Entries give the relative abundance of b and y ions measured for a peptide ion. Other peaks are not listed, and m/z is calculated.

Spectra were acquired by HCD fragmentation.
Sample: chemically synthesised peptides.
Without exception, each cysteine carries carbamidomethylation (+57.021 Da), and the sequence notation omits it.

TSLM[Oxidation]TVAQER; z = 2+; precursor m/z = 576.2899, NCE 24
175.1190 8 y1
189.0870 18 b2
302.1711 13 b3
304.1616 14 y2
425.7080 21 y7²⁺
432.2201 23 y3
449.2065 30 b4
482.2500 100 y8²⁺
503.2572 87 y4
525.7661 13 y9²⁺
550.2542 9 b5
602.3256 43 y5
649.3225 10 b6
703.3734 89 y6
720.3597 3 b7
848.4182 2 b8
850.4088 72 y7
963.4928 21 y8
977.4608 1 b9
1050.5248 3 y9

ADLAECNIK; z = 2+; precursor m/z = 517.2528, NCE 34
147.1128 8 y1
187.0713 23 b2
260.1969 5 y2
300.1554 21 b3
367.6787 2 y6²⁺
371.1925 3 b4
374.2398 10 y3
424.2207 3 y7²⁺
534.2704 30 y4
663.3130 64 y5
734.3502 100 y6
847.4342 24 y7
962.4612 8 y8

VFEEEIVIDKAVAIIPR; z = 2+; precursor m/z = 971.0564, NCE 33
175.1190 19 y1
247.1441 36 b2
272.1717 29 y2
376.1867 22 b3
385.2558 21 y3
498.3398 10 y4
505.2293 17 b4
548.3478 2 y10²⁺
569.3770 27 y5
597.8821 8 y11²⁺
634.2719 48 b5
654.4241 12 y12²⁺
668.4454 21 y6
718.9454 8 y13²⁺
739.4825 51 y7
747.3560 40 b6
783.4667 11 y14²⁺
846.4244 20 b7
847.9880 13 y15²⁺
867.5775 63 y8
921.5222 13 y16²⁺
959.5084 3 b8
982.6044 83 y9
1095.6885 100 y10
1194.7568 100 y11
1273.6675 4 b11
1307.8409 37 y12
1436.8835 12 y13
1565.9261 9 y14
1694.9688 4 y15

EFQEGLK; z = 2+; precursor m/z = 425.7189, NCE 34
147.1128 100 y1
260.1969 22 y2
317.2183 97 y3
361.1976 3 y6²⁺
405.1768 1 b3
446.2609 67 y4
574.3195 34 y5
721.3879 9 y6

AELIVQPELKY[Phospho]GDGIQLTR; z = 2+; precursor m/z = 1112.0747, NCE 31
175.1190 7 y1
201.0870 22 b2
276.1666 8 y2
314.1711 100 b3
389.2507 7 y3
427.2551 63 b4
517.3093 8 y4
526.3235 25 b5
654.3821 8 b6
672.3396 8 y11²⁺
687.4148 63 y6
785.3873 65 y13²⁺
802.4418 3 y7
859.4632 14 y8
898.9507 14 y15²⁺
955.4928 13 y16²⁺
1012.0349 14 y17²⁺
1102.4929 21 y9
1230.5878 19 y10
1343.6719 13 y11
1536.7345 10 b13
1569.7672 82 y13
1796.8943 8 y15